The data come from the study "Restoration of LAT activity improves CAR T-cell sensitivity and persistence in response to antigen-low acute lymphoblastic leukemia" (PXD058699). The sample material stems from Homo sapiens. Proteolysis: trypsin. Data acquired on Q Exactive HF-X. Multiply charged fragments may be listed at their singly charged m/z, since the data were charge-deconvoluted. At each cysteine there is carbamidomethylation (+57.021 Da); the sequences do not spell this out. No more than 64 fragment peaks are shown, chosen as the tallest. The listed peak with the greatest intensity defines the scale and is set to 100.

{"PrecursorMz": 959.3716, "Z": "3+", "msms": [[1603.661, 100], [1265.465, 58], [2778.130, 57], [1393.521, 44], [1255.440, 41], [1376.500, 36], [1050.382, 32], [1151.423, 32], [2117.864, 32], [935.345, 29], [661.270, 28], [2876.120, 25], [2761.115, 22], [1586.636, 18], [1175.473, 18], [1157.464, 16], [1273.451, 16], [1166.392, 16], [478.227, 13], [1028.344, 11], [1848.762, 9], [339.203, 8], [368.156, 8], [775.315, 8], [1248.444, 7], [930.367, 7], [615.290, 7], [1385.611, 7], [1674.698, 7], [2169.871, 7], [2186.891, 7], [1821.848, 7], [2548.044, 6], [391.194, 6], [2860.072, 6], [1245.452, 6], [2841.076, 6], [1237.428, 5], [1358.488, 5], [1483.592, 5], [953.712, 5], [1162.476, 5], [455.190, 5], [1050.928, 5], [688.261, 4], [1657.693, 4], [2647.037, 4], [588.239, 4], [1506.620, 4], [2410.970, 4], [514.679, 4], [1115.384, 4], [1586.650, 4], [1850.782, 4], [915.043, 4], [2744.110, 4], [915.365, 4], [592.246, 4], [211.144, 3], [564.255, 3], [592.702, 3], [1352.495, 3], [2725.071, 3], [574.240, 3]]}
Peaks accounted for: y3 +SER 391.194 | y4 +S 478.227 | y5 +H 615.290 | y6 +C 775.315 | y7 +C 935.345 | y8 +D 1050.382 | y9 +T 1151.423 | y10 +N 1265.465 | y11 +Q 1393.521 | y12 +I 1506.620 | y13 +P 1603.661 | y14 +A 1674.698 | y16 +SS 1848.762 | y19 +PGD 2117.864 | b3 +TEH 368.156 | b4 +S 455.190 | b5 +H 592.246 | b9 1028.344 | b9^2+ 514.679 | b10 +S 1115.384 | b12 +SA 1273.451 | b14 +PI 1483.592 | y10-NH3 1248.444 | y11-NH3 1376.500 | y11-H2O^2+ 688.261 | y13-NH3 1586.636 | y19-NH3^2+ 1050.928 | y20-H3PO4 2186.891 | y21-H3PO4^2+ 1162.476 | y22-H3PO4 2410.970 | y23-H3PO4 2548.044 | b5-H2O 574.240 | b6-H3PO4 661.270 | b9-H3PO4 930.367 | b11-H2O^2+ 592.702 | b12-H3PO4 1175.473 | b12-H2O 1255.440 | b12-H3PO4^2+ 588.239 | b13-H2O 1352.495 | b14-H3PO4 1385.611 | a5 564.255 | a12 1245.452 | p 2876.120 | int. PI 211.144 | int. PIQ 339.203
Hits:
1. TEHSHS[+79.9663]PGDSSAPIQNTDCCHSSER: almost certain
Modifications: phosphorylation on S6; Formula: C108H167N38O49PS2; Theoretical neutral mass: 2875.0923 Da; Precursor error: +0.2 ppm; Matched intensity: 79%; Protein match: Zinc finger protein Rlf (RLF, Q13129); Residues: 1623-1647; Protein's organism: Homo sapiens; Neutral mass: 2875.093 Da; Stretches of unproven order: T1-H3, P7-D9, S23-R25